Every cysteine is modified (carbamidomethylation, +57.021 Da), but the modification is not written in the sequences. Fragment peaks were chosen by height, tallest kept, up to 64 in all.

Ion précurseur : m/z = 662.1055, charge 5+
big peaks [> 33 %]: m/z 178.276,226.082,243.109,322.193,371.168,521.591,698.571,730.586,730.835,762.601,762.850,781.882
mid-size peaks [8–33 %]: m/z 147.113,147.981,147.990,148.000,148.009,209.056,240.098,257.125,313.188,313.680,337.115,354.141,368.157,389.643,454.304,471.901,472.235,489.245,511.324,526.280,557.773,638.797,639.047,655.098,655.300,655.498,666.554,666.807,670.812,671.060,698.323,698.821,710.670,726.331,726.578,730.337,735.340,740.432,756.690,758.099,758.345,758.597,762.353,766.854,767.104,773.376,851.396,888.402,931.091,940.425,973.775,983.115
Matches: {"NQQQQQGNNHTNGTGHPGNQDSSHTQGPPLK": 0.90}
PTMs: none; Monoisotopic mass: 3305.4907 Da; Mass error: +0.1 ppm; Matched intensity: 30%; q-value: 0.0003; Protein: Cyclin-dependent kinase 8 (CDK8, P49336); Protein positions: 372-402; Species: Homo sapiens; Observed mass: 3305.491 Da; Order not shown by the fragments: N1-Q2, G7-H10, T11-H16, G18-D21, S22-H24, T25-Q26, P28-L30
Fragment assignments: 781.88 (y15^2+) | 243.11 (b2) | 521.59 (y15^3+) | 226.08 (b2-NH3) | 371.17 (b3) | 740.43 (y7) | 511.32 (y5) | 147.11 (y1) | 851.40 (y25^3+) | 526.28 (y10^2+) | 454.30 (y4) | 773.38 (y15-NH3^2+) | 354.14 (b3-NH3) | 489.25 (y14^3+) | 710.67 (y21^3+)

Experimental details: Organisms in this study: Homo sapiens and Mus musculus. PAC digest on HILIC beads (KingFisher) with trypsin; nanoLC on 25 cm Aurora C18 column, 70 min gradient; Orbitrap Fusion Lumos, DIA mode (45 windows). Experimental condition: genotype: JMJD5 wild type. The protease used was trypsin. Acquired on Orbitrap Fusion Lumos with HCD.